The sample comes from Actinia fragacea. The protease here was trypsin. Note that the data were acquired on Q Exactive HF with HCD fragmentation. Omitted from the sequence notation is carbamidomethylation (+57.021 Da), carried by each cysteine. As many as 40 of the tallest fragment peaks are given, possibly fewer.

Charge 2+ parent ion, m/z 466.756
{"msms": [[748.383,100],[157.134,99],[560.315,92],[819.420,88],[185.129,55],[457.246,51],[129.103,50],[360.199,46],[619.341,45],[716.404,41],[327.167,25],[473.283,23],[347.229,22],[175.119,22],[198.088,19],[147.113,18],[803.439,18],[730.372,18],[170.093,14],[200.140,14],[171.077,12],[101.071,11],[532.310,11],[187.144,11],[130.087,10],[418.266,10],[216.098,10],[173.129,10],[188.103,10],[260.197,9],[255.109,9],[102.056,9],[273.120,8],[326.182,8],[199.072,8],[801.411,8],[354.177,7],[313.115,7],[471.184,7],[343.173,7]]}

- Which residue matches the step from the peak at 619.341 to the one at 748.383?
  The separation is 129.042, consistent with glutamate (E) at residue mass 129.043.

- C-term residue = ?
  Lysine, written K.

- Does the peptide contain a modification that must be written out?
  No, none.

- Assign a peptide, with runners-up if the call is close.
  LAESNASLK (0.99)

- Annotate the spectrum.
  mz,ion
102.06,E immonium
129.10,y1-H2O
130.09,y1-NH3
147.11,y1
157.13,a2
185.13,b2
255.11,int SNA-H2O
260.20,y2
273.12,int SNA
347.23,y3
418.27,y4
532.31,y5
619.34,y6
730.37,y7-H2O
748.38,y7
801.41,y8-H2O
819.42,y8